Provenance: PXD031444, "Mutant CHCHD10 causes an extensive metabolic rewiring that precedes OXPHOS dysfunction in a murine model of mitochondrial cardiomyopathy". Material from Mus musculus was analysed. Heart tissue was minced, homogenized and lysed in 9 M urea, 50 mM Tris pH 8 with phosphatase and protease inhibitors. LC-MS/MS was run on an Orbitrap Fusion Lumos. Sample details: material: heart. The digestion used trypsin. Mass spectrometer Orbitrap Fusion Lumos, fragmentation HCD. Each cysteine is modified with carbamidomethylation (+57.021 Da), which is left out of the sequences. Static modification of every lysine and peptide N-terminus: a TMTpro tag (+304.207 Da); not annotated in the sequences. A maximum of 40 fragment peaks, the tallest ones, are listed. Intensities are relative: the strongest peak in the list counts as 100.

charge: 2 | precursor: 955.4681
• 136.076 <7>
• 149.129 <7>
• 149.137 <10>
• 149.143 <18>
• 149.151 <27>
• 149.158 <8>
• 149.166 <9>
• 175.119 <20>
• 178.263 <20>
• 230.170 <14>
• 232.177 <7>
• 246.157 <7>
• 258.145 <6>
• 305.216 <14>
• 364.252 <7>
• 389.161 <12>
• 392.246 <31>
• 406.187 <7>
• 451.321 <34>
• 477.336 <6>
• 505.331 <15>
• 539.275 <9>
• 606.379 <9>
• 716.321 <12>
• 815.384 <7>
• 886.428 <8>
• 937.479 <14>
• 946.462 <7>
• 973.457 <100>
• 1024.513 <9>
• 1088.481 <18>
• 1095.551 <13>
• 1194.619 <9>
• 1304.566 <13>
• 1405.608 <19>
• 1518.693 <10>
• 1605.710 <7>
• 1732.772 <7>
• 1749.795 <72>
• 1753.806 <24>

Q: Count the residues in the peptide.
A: Peptide length = 14 residues.

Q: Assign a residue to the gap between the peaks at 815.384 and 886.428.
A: The spacing of 71.044 matches alanine (A), whose residue mass is 71.037.

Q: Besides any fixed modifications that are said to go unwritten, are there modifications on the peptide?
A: No, none to report.

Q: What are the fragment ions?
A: 973.457 y8 | 392.246 b1 | 175.119 y1 | 1405.608 y12 | 1088.481 y9 | 505.331 b2 | 937.479 b6 | 305.216 whole tag | 1095.551 b8 | 1304.566 y11 | 716.321 y5 | 389.161 y3-NH3 | 1518.693 y13 | 1194.619 b9 | 606.379 b3 | 1024.513 b7 | 886.428 y7 | 364.252 a1 | 136.076 immonium Y | 246.157 y2 | 946.462 prec-H2O 2+ | 815.384 y6 | 406.187 y3 | 258.145 internal-SAV | 477.336 a2

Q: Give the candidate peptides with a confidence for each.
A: SLTSEDSAVYFCAR, probability 99%

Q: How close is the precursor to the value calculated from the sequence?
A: Taking 955.4679 as the calculated m/z, the error equals +0.2 ppm.